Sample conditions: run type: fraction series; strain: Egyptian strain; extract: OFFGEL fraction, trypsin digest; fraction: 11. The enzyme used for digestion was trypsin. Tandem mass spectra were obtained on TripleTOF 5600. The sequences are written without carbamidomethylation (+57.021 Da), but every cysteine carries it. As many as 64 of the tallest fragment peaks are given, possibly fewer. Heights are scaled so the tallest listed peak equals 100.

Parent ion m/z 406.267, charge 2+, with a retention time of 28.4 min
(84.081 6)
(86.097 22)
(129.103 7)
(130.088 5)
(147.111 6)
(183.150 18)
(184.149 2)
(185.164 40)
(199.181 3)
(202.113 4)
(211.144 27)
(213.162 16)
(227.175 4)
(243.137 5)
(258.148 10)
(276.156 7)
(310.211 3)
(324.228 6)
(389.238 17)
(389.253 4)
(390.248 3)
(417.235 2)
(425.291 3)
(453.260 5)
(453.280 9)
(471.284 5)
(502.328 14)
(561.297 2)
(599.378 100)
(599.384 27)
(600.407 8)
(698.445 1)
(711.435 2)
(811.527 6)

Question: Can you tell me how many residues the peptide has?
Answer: Number of residues: 7.

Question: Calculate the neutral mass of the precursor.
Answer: A neutral mass of 810.519 Da follows from (m/z − 1.00728) × 2.

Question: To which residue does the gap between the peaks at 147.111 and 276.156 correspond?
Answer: The step is 129.045; glutamate (E) has residue mass 129.043 and matches it.

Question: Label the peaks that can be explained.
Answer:
147.111 y1 +K
276.156 y2 +E
389.238 y3 +L
502.328 y4 +L
599.378 y5 +P
698.445 y6 +V
213.162 b2 +LV
310.211 b3 +P
129.103 y1-H2O
130.088 y1-NH3
258.148 y2-H2O
185.164 a2
811.527 parent
183.150 internal-PL-CO
199.181 internal-LL-CO
211.144 internal-PL
227.175 internal-LL
324.228 internal-PLL
84.081 imm. K-NH3
86.097 imm. L/I

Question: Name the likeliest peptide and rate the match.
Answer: LVPLLEK, 0.99

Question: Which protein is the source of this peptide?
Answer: 6-phosphogluconate dehydrogenase, decarboxylating (MS3_00010760, A0A922IQ48), residues 141 to 147 (other genes whose proteins hold it: 1).

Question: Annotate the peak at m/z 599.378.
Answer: Identity of m/z 599.378: y5 - the last 5 residues (PLLEK), charge 1+.

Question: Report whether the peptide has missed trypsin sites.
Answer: None were missed.